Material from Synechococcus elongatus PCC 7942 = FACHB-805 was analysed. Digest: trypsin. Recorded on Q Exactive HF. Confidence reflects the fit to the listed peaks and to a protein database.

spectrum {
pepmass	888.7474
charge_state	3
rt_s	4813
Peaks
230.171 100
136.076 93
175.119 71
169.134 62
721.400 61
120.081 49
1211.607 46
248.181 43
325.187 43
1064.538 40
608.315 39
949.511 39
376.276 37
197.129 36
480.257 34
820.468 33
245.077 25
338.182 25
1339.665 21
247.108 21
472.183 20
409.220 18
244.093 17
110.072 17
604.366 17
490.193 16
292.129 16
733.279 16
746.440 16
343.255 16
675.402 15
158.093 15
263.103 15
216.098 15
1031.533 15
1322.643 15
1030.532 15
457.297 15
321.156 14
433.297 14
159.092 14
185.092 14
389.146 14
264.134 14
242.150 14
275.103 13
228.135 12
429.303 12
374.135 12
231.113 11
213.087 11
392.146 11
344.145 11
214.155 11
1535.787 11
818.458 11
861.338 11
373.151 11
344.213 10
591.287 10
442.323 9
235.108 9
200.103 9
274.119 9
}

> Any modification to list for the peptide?
None.

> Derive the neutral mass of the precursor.
2663.220 Da, obtained as 3 × (m/z − 1.00728).

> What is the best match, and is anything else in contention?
{"QYNTEDQYSPVQFDEVIQAAYR": "99%"}

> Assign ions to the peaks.
imm. F (120.08) | imm. Y (136.08) | y1-NH3 (158.09) | int PV-CO (169.13) | y1 (175.12) | int SP (185.09) | int PV (197.13) | int QA (200.10) | int IQ-CO (214.16) | int NT (216.10) | int VQ (228.14) | int AY (235.11) | int IQ (242.15) | int DQ (244.09) | int ED (245.08) | int FD (263.10) | a2 (264.13) | b2-H2O (274.12) | b2-NH3 (275.10) | b2 (292.13) | y2-NH3 (321.16) | int PVQ (325.19) | y2 (338.18) | int DEV (344.15) | int FDE-H2O (374.14) | b3-NH3 (389.15) | int FDE (392.15) | y3 (409.22) | y4 (480.26) | b4-NH3 (490.19) | y5-NH3 (591.29) | y5 (608.32) | y6 (721.40) | b6-H2O (733.28) | y7 (820.47) | b7-H2O (861.34) | y8 (949.51) | y9 (1064.54) | y10 (1211.61) | y11-NH3 (1322.64) | y11 (1339.67) | y13 (1535.79)

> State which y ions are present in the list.
y1, y2, y3, y4, y5, y6, y7, y8, y9, y10, y11 and y13.

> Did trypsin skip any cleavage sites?
Count: 0.

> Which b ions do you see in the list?
b2.